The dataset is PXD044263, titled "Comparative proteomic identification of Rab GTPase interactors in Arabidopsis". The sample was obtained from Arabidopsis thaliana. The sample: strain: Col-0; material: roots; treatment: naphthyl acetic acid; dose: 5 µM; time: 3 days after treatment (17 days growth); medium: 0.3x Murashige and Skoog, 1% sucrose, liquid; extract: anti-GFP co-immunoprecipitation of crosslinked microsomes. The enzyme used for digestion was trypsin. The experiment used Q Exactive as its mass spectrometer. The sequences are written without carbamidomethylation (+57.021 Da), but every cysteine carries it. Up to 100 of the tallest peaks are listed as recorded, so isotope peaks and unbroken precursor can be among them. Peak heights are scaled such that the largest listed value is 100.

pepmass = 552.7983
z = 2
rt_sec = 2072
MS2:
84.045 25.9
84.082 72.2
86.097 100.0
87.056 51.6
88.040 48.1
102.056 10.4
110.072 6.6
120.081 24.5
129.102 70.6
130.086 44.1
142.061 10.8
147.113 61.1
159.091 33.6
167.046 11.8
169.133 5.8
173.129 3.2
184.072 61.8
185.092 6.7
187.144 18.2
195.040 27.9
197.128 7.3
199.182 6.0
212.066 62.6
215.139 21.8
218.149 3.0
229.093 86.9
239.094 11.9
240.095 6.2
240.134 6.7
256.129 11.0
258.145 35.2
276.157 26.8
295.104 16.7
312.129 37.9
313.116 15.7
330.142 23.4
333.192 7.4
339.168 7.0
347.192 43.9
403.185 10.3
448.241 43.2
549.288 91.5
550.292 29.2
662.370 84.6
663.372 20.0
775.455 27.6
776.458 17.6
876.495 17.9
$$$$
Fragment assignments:
  147.113 y1
  276.157 y2
  347.192 y3
  448.241 y4
  549.288 y5
  662.370 y6
  775.455 y7
  876.495 y8
  229.093 b2
  330.142 b3
  129.102 y1-H2O
  130.086 y1-NH3
  258.145 y2-H2O
  212.066 b2-NH3
  312.129 b3-H2O
  313.116 b3-NH3
  87.056 a1
  187.144 internal-TL-CO
  197.128 internal-TL-H2O
  215.139 internal-TL
  403.185 internal-TTAE
  84.045 immonium E-H2O
  84.082 immonium K-NH3
  86.097 immonium L/I
  102.056 immonium E
  550.292 y5 iso1
  663.372 y6 iso1
  776.458 y7 iso1
Top candidate: NNTLITTAEK
Match confidence: 0.99
Could also be: none
Modified residues: none
Chemical formula: C46H81N13O18
Calculated mass: 1103.5823 Da
Precursor mass error: -0.2 ppm
Bond coverage: 8 of 9
Measured neutral mass: 1103.582 Da
Residues the ladder does not order: none